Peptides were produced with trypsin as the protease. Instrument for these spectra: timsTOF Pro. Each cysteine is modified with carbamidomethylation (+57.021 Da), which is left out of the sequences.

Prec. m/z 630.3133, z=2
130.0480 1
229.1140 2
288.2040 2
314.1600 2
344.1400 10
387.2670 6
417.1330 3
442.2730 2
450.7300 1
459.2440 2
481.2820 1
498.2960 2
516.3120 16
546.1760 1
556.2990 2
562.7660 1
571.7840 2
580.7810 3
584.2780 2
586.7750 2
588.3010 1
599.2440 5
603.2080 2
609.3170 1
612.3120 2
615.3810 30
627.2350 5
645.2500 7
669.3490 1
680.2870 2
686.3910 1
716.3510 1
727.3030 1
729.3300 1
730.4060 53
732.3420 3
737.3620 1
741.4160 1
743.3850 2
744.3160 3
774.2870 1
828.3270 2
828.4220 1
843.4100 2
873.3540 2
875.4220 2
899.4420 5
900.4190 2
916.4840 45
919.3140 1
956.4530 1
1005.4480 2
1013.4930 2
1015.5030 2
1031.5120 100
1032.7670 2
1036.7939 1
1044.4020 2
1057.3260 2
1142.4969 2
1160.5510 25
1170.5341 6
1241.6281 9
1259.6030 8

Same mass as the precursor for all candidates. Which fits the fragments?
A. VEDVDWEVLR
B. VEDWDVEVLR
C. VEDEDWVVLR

B, which is VEDWDVEVLR.

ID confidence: confident, 99%
Interpreted peaks: [(288.2040, "y2"), (387.2670, "y3"), (516.3120, "y4"), (615.3810, "y5"), (730.4060, "y6"), (916.4840, "y7"), (1031.5120, "y8"), (1160.5510, "y9"), (580.7810, "y9²⁺"), (229.1140, "b2"), (344.1400, "b3"), (645.2500, "b5"), (744.3160, "b6"), (873.3540, "b7"), (498.2960, "y4-H2O"), (1013.4930, "y8-H2O"), (627.2350, "b5-H2O")]